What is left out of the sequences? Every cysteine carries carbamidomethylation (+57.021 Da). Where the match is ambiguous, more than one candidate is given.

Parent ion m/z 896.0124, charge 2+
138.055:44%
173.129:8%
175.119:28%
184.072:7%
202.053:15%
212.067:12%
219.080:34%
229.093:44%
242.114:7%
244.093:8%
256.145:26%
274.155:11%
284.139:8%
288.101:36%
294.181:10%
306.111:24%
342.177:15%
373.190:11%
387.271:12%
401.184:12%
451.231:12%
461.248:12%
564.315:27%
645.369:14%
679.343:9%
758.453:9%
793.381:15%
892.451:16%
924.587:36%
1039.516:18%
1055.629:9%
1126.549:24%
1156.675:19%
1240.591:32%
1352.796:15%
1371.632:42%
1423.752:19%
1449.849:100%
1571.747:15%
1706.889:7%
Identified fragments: [(175.119, "y1"), (387.271, "y3"), (924.587, "y8"), (1055.629, "y9"), (1156.675, "y10"), (1352.796, "y12"), (1449.849, "y13"), (229.093, "b2"), (342.177, "b3"), (212.067, "b2-NH3"), (294.181, "int. PPV")]
Potential peptides:
1) NNLPPVTMPVLIDVIR [0.99]
Mods: none
Chemical formula: C81H139N21O22S
Calculated monoisotopic mass: 1790.0124 Da
Precursor mass error: -1.2 ppm
Explained intensity: 37%

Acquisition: The study's record names Spodoptera frugiperda and Trichoplusia ni. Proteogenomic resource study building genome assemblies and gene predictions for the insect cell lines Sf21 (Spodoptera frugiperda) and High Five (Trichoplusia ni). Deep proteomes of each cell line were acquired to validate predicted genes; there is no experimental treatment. The peptides result from digestion with trypsin. Multiply charged fragments may be listed at their singly charged m/z, since the data were charge-deconvoluted.